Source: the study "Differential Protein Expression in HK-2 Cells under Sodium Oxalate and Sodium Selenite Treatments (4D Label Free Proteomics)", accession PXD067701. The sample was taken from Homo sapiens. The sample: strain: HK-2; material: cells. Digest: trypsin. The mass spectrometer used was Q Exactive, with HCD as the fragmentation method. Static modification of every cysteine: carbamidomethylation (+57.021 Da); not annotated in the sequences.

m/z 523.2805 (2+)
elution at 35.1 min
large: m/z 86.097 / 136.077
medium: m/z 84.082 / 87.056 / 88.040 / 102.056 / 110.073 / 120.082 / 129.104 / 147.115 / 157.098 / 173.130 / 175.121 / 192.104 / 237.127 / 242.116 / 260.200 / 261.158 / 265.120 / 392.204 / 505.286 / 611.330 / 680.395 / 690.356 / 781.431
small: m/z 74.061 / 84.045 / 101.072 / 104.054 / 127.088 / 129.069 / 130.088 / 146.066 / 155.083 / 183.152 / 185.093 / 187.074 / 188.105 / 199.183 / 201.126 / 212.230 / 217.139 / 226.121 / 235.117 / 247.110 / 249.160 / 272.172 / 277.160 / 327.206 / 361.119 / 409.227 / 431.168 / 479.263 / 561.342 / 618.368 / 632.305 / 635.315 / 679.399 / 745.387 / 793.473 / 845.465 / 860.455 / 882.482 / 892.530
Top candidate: YTYLIMNK
Conf.: confident
Calculated mass: 1044.5314 Da
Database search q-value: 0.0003
Cleavage: one end was not made by the enzyme
Assignments:
147.12: y1
261.16: y2
392.20: y3
505.29: y4
618.37: y5
781.43: y6
882.48: y7
265.12: b2
129.10: y1-H2O
130.09: y1-NH3
247.11: b2-H2O
237.13: a2
74.06: imm T
84.08: imm K-NH3
86.10: imm L/I
87.06: imm N
104.05: imm M
136.08: imm Y